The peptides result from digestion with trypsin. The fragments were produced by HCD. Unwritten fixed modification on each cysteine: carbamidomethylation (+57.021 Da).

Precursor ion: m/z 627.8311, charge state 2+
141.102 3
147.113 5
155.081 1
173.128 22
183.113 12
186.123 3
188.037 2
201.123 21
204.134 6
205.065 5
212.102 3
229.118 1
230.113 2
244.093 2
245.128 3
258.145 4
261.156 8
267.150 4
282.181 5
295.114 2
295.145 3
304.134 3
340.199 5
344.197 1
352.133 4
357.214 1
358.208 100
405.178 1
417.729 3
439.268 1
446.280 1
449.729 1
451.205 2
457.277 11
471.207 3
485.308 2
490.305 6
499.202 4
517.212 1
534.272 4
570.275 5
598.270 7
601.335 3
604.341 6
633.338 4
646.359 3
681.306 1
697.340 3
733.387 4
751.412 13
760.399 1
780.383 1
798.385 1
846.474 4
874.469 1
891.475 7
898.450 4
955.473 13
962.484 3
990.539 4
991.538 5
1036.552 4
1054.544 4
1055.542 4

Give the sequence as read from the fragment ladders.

Precursor m/z = 627.8311, charge = 2+, neutral mass = 1253.648 Da.

Reading the y ions from the C-terminus, with water plus a proton (19.018) as the start:
y1 147.113: +128.095 = K
y2 204.134: +57.021 = G
y3 261.156: +57.022 = G
y4 358.208: +97.052 = P
y5 457.277: +99.069 = V
y6 604.341: +147.064 = F
y7 751.412: +147.071 = F
y8 898.450: +147.038 = M(+15.99)
y9 955.473: +57.023 = G
y10 1054.544: +99.071 = V
Beyond the last y ion, up to the whole peptide (MH+): 200.11 = a gap that could be L/I + S, or T + V

We read the b series from the N-terminus, starting from a proton (1.007):
b2 201.123: +200.116 = a gap that could be L/I + S, or T + V
b 357.214: +156.091 = a gap that could be R, or G + V
b 798.385: +441.171 = a gap that this step does not resolve

Partial sequence: [gap 200.116]VGM[+15.9949]FFVPGGK.

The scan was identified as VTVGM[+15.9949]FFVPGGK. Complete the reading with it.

The gap of 200.116 is VT, calculated 200.116.
The whole peptide comes to 1253.648 Da, against 1253.648 measured.

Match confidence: 0.99
Peak labels:
m/z 147.113: y1+
m/z 204.134: y2+
m/z 261.156: y3+
m/z 358.208: y4+
m/z 457.277: y5+
m/z 604.341: y6+
m/z 751.412: y7+
m/z 898.450: y8+
m/z 449.729: y8++
m/z 955.473: y9+
m/z 1054.544: y10+
m/z 201.123: b2+
m/z 357.214: b4+
m/z 798.385: b7+
m/z 186.123: y2-H2O+
m/z 340.199: y4-H2O+
m/z 417.729: y8-CH4SO++
m/z 891.475: y9-CH4SO+
m/z 990.539: y10-CH4SO+
m/z 183.113: b2-H2O+
m/z 282.181: b3-H2O+
m/z 173.128: a2+
m/z 155.081: internal PG
m/z 205.065: internal GM[+15.9949]
m/z 212.102: internal PGG
m/z 258.145: internal TVG
m/z 267.150: internal FF-CO
m/z 295.145: internal FF
m/z 304.134: internal VGM[+15.9949]
m/z 344.197: internal FVP
m/z 352.133: internal GM[+15.9949]F
m/z 405.178: internal TVGM[+15.9949]
m/z 499.202: internal GM[+15.9949]FF
m/z 1055.542: y10+ isotope